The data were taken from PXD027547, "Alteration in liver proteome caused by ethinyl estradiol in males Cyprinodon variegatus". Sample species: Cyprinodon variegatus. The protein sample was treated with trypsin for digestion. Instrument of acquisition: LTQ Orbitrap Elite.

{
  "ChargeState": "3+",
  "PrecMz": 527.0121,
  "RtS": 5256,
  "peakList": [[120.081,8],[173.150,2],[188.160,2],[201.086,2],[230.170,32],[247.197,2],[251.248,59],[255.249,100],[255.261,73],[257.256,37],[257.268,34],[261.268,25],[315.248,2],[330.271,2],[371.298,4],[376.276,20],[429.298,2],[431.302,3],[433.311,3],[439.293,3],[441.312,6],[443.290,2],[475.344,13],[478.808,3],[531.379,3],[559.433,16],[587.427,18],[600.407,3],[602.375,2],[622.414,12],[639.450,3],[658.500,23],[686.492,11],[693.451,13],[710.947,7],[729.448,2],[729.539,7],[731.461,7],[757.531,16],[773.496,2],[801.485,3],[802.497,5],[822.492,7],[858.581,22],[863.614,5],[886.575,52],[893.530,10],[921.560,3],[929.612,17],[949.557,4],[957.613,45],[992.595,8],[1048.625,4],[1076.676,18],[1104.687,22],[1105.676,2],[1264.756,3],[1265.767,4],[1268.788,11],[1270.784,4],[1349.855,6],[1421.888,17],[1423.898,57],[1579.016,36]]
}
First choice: (+229.16)-K(+229.16)VAEAFVK(+229.16)
ID confidence: 0.99
Could also be: n/a
Mods: a TMT 6/10/11-plex tag on the N-terminus, a TMT 6/10/11-plex tag on K1 and a TMT 6/10/11-plex tag on K8
Chemical formula: C66[13C]12H130N13[15N]3O17
Error: +2.0 ppm
Backbone bonds with an ion: 7 of 7
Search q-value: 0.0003
From protein: Glycerol-3-phosphate dehydrogenase [NAD(+)] (A0A3Q2EBD1)
Location: 274-281
Taxon: Cyprinodon variegatus
Measured neutral mass: 1578.014 Da
Stretches of unproven order: none
Ions assigned: 886.58 = b4; 957.61 = b5; 1579.02 = precursor; 230.17 = cleaved tag; 658.50 = a2; 1104.69 = b6; 858.58 = a4; 376.28 = y1; 587.43 = b1; 929.61 = a5; 559.43 = a1; 757.53 = b3; 475.34 = y2; 693.45 = y4; 622.41 = y3; 686.49 = b2; 893.53 = y6; 120.08 = F immonium; 992.60 = y7; 729.54 = a3; 822.49 = y5; 602.38 = b7++